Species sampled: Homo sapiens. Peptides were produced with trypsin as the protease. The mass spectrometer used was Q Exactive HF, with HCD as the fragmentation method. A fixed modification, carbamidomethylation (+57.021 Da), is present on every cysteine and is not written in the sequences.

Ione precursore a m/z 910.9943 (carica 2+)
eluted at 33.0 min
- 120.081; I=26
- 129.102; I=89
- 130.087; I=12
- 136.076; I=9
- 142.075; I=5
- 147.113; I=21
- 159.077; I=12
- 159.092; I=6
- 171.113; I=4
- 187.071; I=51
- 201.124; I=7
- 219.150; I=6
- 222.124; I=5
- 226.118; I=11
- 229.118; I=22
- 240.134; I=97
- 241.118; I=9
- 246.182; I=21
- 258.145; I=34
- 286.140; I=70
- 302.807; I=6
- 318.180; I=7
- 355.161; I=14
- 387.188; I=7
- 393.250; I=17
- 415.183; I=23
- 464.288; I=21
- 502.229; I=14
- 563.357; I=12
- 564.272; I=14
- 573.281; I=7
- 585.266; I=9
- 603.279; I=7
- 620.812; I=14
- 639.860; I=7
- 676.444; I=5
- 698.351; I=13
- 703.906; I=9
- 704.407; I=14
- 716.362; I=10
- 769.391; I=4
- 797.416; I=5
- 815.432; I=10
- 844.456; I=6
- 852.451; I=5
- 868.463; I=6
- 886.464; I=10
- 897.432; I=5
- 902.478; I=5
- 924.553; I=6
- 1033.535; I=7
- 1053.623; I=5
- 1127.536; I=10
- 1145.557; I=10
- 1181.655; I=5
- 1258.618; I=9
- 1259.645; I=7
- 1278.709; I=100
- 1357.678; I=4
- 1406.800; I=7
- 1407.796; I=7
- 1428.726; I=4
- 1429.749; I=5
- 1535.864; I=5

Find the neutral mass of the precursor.
A neutral mass of 1819.974 Da follows from (m/z − 1.00728) × 2.

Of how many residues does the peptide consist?
A total of 16 residues.

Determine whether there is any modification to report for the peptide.
None to report.

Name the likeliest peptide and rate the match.
* DAVEKPQEFTIVAFVK [99%]

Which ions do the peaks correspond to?
imm F 120.081, y1-H2O 129.102, y1-NH3 130.087, y1 147.113, a2 159.077, int. AV 171.113, b2 187.071, int. VE-CO 201.124, int. PQ 226.118, int. VE 229.118, y2 246.182, a3 258.145, b3 286.140, int. VAF 318.180, int. PQE 355.161, a4 387.188, y3 393.250, b4 415.183, y4 464.288, int. PQEF 502.229, y5 563.357, b10-H2O²⁺ 564.272, b10²⁺ 573.281, int. PQEFT 603.279, b11-H2O²⁺ 620.812, y11²⁺ 639.860, y6 676.444, y12²⁺ 703.906, y12²⁺ iso1 704.407, int. PQEFTI 716.362, b8 897.432, p-NH3²⁺ 902.478, y8 924.553, b10-H2O 1127.536, b10 1145.557, y10 1181.655, b11 1258.618, y11 1278.709, y12 1406.800, y12 iso1 1407.796, b13 1428.726, y13 1535.864

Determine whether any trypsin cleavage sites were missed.
None were missed.